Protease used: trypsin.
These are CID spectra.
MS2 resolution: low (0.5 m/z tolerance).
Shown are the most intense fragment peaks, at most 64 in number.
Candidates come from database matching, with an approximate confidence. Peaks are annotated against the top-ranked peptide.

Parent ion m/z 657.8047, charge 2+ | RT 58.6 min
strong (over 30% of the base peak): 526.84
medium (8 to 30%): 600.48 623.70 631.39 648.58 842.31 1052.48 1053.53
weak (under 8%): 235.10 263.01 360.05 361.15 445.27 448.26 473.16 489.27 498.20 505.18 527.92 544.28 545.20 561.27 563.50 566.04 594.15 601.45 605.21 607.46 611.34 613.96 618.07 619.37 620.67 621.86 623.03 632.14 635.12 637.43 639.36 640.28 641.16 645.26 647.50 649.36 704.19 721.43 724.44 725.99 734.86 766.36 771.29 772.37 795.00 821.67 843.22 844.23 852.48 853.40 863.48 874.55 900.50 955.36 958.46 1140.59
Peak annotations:
y9 2+: 526.84
y9: 1052.48
p-H2O 2+: 648.58
y10 2+: 600.48
y7: 842.31
y6: 771.29
a2: 235.10
b5: 544.28
y7 isotope: 843.22
b2: 263.01
y8: 955.36
y5: 611.34
y4: 448.26
b6: 704.19
a4: 445.27
b4: 473.16
y6 isotope: 772.37
b5 isotope: 545.20
Peptide candidates: {"DFPLAC(+57.02)YSVDK": 0.99}
PTMs: carbamidomethylation on C6; Mass error: -1.0 ppm; Backbone bonds with an ion: 7 of 10; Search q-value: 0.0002; Precursor neutral mass: 1313.595 Da; Residues the ladder does not order: S8-K11